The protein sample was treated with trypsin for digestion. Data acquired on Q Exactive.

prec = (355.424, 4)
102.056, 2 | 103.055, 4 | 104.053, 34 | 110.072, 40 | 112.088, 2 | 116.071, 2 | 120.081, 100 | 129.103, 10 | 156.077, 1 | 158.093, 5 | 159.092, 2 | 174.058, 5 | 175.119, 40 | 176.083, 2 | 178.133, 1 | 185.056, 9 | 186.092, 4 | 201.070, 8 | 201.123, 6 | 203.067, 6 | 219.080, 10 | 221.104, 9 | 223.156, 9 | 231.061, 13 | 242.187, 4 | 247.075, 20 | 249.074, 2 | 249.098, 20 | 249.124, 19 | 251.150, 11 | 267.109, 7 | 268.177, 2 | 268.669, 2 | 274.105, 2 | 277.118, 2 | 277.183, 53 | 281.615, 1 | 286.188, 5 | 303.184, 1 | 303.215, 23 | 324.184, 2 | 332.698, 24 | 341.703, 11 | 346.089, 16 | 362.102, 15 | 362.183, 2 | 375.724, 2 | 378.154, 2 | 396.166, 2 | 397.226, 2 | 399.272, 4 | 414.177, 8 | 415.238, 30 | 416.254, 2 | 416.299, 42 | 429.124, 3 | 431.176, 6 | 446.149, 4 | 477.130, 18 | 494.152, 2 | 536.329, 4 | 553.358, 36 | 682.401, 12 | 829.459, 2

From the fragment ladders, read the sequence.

Precursor: m/z 355.424; charge: 4+; neutral mass: 1417.667 Da.

y series, C-terminal end first, starting from the mass of water plus a proton (19.018):
y1 175.119: +156.101 = R
y2 303.215: +128.096 = K
y3 416.299: +113.084 = L/I
y4 553.358: +137.059 = H
y5 682.401: +129.043 = E
Delta mass, final y ion to intact peptide (MH+): 736.27 = a gap of unknown composition

b ladder as read from the N-terminus, with a proton (1.007) as the base:
b2 247.075: +246.068 = tentatively D + M, order unknown
b3 362.102: +115.027 = D
b4 477.130: +115.028 = D

Given the precursor mass, the b ion at 477.130 and the y ion at 682.401 break bonds that are 260.15 apart: tentatively F + L/I, order unknown

Sequence with mass gaps: <246.068>DD<260.15>EHLKR. Each L may be isoleucine.

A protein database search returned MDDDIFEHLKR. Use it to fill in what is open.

- MD: calculated 246.067, observed 246.068
- IF: calculated 260.152, observed 260.15
The peptide's calculated mass is 1417.666 Da.

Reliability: near certain, 99%
Matched peaks: 102.056 (immonium E), 104.053 (immonium M), 110.072 (immonium H), 112.088 (immonium R-17), 120.081 (immonium F), 158.093 (y1-17), 175.119 (y1), 203.067 (DD-28 internal), 219.080 (a2), 223.156 (HL-28 internal), 231.061 (DD internal), 242.187 (LK internal), 247.075 (b2), 249.098 (EH-18 internal), 249.124 (FE-28 internal), 251.150 (HL internal), 267.109 (EH internal), 268.669 (y4-17^2+), 277.118 (FE internal), 277.183 (y4^2+), 286.188 (y2-17), 303.215 (y2), 332.698 (y5-18^2+), 341.703 (y5^2+), 346.089 (DDD internal), 362.102 (b3), 396.166 (FEH-18 internal), 399.272 (y3-17), 414.177 (FEH internal), 415.238 (y6^2+), 416.299 (y3), 477.130 (b4), 536.329 (y4-17), 553.358 (y4), 682.401 (y5)